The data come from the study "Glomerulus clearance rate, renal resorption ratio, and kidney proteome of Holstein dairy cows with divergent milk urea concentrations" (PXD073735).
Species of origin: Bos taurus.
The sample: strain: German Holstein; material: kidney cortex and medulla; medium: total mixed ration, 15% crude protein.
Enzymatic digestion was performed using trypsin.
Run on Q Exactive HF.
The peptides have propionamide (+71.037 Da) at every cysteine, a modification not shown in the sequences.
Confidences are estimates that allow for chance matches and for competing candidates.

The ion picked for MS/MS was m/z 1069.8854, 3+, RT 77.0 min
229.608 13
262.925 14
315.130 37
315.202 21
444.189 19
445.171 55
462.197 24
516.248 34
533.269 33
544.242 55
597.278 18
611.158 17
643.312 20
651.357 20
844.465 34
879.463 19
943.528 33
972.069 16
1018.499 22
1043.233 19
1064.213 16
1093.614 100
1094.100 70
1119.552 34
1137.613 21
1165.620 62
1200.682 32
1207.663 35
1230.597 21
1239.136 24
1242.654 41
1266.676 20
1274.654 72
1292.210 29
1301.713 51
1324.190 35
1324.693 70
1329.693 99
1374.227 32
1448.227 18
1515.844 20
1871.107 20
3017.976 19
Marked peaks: 315.202 is y3 +PAK, 844.465 is y8, 943.528 is y9 +V, 1200.682 is y12 +SGI, 1301.713 is y13 +T, 651.357 is y13 2+, 1515.844 is y15 +TI, 879.463 is y17 2+ +QN, 1093.614 is y21 2+, 1165.620 is y23 2+ +GS, 1239.136 is y24 2+ +M(+15.99), 1274.654 is y25 2+ +A, 1324.190 is y26 2+ +V, 315.130 is b3 +QGE, 462.197 is b4 +F, 1242.654 is y25-CH4SO 2+, 444.189 is b4-H2O, 445.171 is b4-NH3, 544.242 is b5-NH3, 643.312 is b6-NH3, 1064.213 is parent-NH3 3+, 1324.693 is y26 2+ isotope
Top candidate: QGEFVVAM(+15.99)GSPFALQNTITSGIVSSAQRPAK (confidence 0.90)
Precursor mass error: -1.6 ppm
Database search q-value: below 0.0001
Protein match: Serine protease HTRA2, mitochondrial (HTRA2, A0JNK3)
Protein's organism: Bos taurus